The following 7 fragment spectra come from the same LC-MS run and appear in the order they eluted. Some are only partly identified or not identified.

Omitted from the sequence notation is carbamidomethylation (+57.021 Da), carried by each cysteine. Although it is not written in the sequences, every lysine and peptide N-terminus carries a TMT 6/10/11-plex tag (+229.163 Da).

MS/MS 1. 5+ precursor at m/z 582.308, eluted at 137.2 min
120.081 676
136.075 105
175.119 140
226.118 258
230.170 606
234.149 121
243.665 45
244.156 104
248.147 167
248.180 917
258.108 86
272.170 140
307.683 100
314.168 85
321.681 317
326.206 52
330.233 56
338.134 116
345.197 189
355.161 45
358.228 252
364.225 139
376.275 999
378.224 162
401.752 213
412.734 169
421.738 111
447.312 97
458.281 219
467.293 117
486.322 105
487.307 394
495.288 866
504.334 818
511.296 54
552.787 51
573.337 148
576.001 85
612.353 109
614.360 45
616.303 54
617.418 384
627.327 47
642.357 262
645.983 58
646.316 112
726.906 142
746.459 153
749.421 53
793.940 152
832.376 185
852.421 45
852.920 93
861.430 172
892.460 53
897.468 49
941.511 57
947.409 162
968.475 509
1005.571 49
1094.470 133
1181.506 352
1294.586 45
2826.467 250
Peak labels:
mz,ion
120.08,immonium F
226.12,internal PQ
230.17,whole tag
244.16,y2-NH3²⁺
248.15,b2²⁺
258.11,internal QE
321.68,b3²⁺
330.23,a1
355.16,internal PQE
358.23,b1
376.28,y1
378.22,b4²⁺
412.73,b5-H2O²⁺
421.74,b5²⁺
467.29,a2
486.32,y2-H2O
487.31,y2-NH3
495.29,b2
504.33,y2
552.79,b7²⁺
614.36,a3
617.42,y3
642.36,b3
645.98,b15³⁺
646.32,b15³⁺ isotope
746.46,y4
793.94,y12²⁺
852.42,b13-H2O²⁺
852.92,b13-NH3²⁺
861.43,b13²⁺
968.48,b15²⁺
Proposed peptides:
#1 QHFISFDTDRSGTVDPQELQK with an M+1 precursor (very high)

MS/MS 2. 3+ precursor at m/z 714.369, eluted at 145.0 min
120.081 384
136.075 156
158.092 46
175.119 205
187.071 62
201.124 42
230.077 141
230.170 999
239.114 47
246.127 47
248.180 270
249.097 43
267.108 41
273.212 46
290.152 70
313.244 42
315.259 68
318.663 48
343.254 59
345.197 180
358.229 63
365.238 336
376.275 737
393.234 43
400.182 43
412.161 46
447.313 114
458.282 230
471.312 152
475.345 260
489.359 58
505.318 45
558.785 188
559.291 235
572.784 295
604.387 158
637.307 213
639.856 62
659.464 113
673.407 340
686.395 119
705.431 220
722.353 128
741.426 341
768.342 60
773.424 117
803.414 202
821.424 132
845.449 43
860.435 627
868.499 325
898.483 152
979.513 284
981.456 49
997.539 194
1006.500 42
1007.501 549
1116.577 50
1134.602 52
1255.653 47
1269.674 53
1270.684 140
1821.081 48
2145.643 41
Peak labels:
mz,ion
120.08,immonium F
136.08,immonium Y
187.07,internal GE
230.17,whole tag
239.11,internal HE-CO
249.10,internal HE-H2O
267.11,internal HE
376.28,y1
475.35,y2
559.29,y7-NH3²⁺
572.78,b8²⁺
604.39,y3
637.31,b9²⁺
705.43,y4
803.41,b5
860.44,b6
868.50,y5
979.51,a7
997.54,y6
1007.50,b7
1116.58,y7-H2O
1134.60,y7
Proposed peptides:
#1 E(-18.01)LGEYGFHEYTEVK (low)
#2 ELGE(-18.01)YGFHEYTEVK (low)
Too few site-determining ions to place the modification firmly.

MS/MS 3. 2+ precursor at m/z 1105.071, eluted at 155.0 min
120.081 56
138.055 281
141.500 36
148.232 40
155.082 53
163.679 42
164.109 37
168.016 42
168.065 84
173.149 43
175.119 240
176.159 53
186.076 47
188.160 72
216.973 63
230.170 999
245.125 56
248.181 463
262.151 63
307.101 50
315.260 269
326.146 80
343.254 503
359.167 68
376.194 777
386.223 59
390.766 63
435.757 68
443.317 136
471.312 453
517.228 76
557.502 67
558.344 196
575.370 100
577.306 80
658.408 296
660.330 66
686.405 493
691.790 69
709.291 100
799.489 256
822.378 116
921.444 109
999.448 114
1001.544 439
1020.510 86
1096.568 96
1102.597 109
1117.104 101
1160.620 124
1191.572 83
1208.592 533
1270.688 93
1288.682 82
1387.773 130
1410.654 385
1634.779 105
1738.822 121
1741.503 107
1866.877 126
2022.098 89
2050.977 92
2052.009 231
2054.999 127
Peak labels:
mz,ion
175.12,y1
230.17,whole tag
245.13,y2-NH3
262.15,y2
315.26,a1
343.25,b1
359.17,y3-NH3
376.19,y3
443.32,a2
471.31,b2
558.34,b3
658.41,a4
686.41,b4
709.29,y6
799.49,b5
822.38,y7
921.44,y8
1001.54,b7
1020.51,y9
1096.57,prec-NH3²⁺
1102.60,b8
1191.57,y11-NH3
1208.59,y11
1270.69,b10-H2O
1288.68,b10
1387.77,b11
1410.65,y13
1634.78,y15-NH3
1738.82,y16
1866.88,y17
Proposed peptides:
#1 LQSQISDTSVVLSMDNSR (very high)

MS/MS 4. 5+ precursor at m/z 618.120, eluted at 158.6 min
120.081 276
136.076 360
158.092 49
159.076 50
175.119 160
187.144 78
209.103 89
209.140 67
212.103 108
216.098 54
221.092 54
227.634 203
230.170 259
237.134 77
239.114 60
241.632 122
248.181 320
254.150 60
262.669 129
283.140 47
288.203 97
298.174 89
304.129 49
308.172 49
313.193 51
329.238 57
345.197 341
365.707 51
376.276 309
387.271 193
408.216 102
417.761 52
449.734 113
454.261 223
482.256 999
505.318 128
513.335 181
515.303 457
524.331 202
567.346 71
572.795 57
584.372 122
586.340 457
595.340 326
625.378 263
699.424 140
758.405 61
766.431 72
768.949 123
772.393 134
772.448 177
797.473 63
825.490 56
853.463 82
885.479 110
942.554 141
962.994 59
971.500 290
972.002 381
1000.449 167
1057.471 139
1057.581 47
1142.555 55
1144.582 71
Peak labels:
mz,ion
120.08,immonium F
136.08,immonium Y
158.09,y1-NH3
159.08,internal GT
175.12,y1
209.14,internal HV-CO
212.10,internal PN
216.10,internal NT
221.09,internal YG
230.17,whole tag
237.13,internal HV
239.11,internal TH
241.63,b2²⁺
262.67,y4²⁺
288.20,y2
298.17,b3²⁺
313.19,y5²⁺
345.20,b1
387.27,y3
408.22,b5²⁺
449.73,b6-H2O²⁺
454.26,a2
482.26,b2
524.33,y4
567.35,a3
572.80,b8²⁺
595.34,b3
625.38,y5
758.41,b4
772.45,y6
942.55,y8
962.99,y16-NH3²⁺
971.50,y16²⁺
972.00,y16²⁺ isotope
1057.58,y9
1144.58,b8
Proposed peptides:
#1 DHLYGTLDPNTREWTDGLFTHVLR with an M+1 precursor (very high)

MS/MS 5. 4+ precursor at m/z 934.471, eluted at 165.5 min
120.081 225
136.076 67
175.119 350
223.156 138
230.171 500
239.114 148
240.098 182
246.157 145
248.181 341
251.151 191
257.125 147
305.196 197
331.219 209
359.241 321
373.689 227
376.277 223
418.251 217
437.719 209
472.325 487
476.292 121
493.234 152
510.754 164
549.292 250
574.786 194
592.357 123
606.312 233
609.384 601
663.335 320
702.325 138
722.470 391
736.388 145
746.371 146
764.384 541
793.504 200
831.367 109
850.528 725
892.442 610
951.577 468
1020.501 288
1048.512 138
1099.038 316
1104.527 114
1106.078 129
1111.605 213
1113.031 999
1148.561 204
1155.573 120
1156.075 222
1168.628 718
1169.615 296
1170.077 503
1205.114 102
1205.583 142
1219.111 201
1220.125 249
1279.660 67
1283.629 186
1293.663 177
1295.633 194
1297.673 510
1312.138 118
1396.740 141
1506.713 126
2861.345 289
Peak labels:
mz,ion
120.08,immonium F
175.12,y1
223.16,internal LH-CO
230.17,whole tag
246.16,y2
251.15,internal LH
257.13,internal QQ
305.20,y5²⁺
331.22,b1
359.24,y3
418.25,b2
472.33,y4
476.29,y9²⁺
549.29,b3
592.36,y5-NH3
606.31,b4
609.38,y5
663.34,b5
722.47,y6
736.39,a6
746.37,b6-H2O
764.38,b6
793.50,y7
850.53,y8
892.44,b7
951.58,y9
1020.50,b8
1048.51,b17²⁺
1104.53,b18-NH3²⁺
1106.08,y20²⁺
1111.61,y10
1113.03,b18²⁺
1148.56,b9
1168.63,y11
1219.11,b20²⁺
1220.13,y22²⁺
1279.66,y12-H2O
1283.63,b21²⁺
1293.66,y23²⁺
1295.63,b10
1297.67,y12
1312.14,b22²⁺
1396.74,y13
1506.71,b26²⁺
Proposed peptides:
#1 TSMGGTQQQFVEGVRMEEIVEGCTGALHILAR with an M+1 precursor (very high)

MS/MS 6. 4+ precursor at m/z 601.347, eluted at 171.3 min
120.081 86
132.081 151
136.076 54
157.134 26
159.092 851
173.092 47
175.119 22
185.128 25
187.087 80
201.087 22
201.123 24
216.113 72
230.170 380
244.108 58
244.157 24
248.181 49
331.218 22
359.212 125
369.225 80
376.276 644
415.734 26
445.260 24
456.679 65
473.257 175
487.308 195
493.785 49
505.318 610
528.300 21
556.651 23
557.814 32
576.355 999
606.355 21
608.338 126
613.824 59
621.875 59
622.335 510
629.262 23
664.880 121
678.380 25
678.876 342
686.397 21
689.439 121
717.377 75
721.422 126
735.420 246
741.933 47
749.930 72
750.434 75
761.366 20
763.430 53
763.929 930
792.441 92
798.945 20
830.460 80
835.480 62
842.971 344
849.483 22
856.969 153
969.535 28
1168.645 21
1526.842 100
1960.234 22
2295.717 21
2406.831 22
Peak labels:
mz,ion
120.08,immonium F
157.13,internal LA-CO
159.09,immonium W
173.09,internal AE-CO
185.13,internal LA
201.09,internal AE
216.11,internal GW-CO
230.17,whole tag
244.11,internal GW
244.16,y2-H2O²⁺
331.22,a1
359.21,b1
376.28,y1
445.26,a2
473.26,b2
487.31,y2-H2O
493.79,b6²⁺
505.32,y2
557.81,b7²⁺
576.36,y3
613.82,b8-NH3²⁺
622.34,b8²⁺
678.88,b9²⁺
689.44,y4
717.38,b4
735.42,b10²⁺
763.93,b11²⁺
830.46,b5
856.97,b12²⁺
969.54,b6-NH3
1526.84,b11
Proposed peptides:
#1 ENPFLRQELLGWLAEK with an M+1 precursor (very high)

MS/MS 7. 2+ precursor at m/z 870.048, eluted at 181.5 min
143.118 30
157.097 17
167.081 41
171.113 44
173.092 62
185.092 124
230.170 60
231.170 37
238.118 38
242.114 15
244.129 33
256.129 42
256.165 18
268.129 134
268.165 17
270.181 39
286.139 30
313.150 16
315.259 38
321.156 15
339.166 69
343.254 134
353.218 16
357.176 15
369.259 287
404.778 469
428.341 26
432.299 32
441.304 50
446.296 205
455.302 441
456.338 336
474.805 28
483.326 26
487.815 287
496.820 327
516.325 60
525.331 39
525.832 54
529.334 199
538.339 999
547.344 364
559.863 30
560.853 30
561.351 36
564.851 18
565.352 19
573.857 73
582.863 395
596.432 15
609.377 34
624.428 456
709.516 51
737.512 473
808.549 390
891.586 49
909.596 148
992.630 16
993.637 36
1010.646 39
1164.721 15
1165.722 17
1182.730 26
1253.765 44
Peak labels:
mz,ion
230.17,whole tag
231.17,y2
244.13,internal TAA
256.17,internal AIA
270.18,y3-H2O
315.26,a1
343.25,b1
353.22,internal PAIA
428.34,a2
456.34,b2
596.43,a4
624.43,b4
709.52,a5
737.51,b5
808.55,b6
891.59,b7-H2O
909.60,b7
992.63,b8-H2O
1010.65,b8
1164.72,b10-H2O
1165.72,b10-H2O isotope
1182.73,b10
1253.77,b11
Proposed peptides:
#1 IIPAIATTTAAVVGLV (very high)

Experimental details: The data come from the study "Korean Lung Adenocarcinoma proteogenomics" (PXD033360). Sampled organism(s): Homo sapiens. Conditions of this sample: material: lung tissue; clinical group: never-smoker lung adenocarcinoma without EGFR or ALK alteration; extract: tryptic peptides, high-pH reversed-phase fraction, global proteome; fraction: 16. Cleavage enzyme: trypsin. Which instrument and fragmentation? Q Exactive and HCD.